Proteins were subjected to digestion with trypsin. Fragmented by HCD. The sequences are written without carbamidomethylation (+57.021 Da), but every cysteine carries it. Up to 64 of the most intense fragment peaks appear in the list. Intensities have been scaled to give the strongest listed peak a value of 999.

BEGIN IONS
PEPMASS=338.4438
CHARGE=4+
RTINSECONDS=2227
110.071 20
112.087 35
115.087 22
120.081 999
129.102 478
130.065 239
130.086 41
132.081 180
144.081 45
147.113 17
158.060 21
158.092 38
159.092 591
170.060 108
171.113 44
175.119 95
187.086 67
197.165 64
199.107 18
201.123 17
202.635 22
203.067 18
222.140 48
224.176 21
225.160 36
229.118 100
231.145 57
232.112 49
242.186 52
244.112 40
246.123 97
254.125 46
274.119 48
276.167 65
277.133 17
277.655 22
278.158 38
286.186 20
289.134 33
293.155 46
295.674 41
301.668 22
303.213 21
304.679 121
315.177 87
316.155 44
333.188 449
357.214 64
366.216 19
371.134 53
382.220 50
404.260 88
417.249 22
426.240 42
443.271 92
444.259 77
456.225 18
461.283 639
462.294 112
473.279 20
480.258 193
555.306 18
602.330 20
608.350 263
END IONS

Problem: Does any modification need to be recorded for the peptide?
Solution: No modification to report.

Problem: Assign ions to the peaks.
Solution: 147.113: y1+ +K, 303.213: y2+ +R, 404.260: y3+ +T, 202.635: y3++, 461.283: y4+ +G, 231.145: y4++, 608.350: y5+ +F, 304.679: y5++, 242.186: b2+ +LK, 129.102: y1-H2O+, 130.086: y1-NH3+, 286.186: y2-NH3+, 443.271: y4-H2O+, 444.259: y4-NH3+, 222.140: y4-H2O++, 295.674: y5-H2O++, 224.176: b2-H2O+, 225.160: b2-NH3+, 201.123: internal ID-CO, 203.067: internal DS, 229.118: internal ID, 246.123: internal SW-CO, 274.119: internal SW, 315.177: internal GTR, 357.214: internal KID, 112.087: immonium R-NH3, 120.081: immonium F, 159.092: immonium W

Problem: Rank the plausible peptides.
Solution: LKIDSWFGTRK (firm, 99%)

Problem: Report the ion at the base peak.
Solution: The signal at m/z 120.081 corresponds to immonium F, namely the immonium ion of phenylalanine.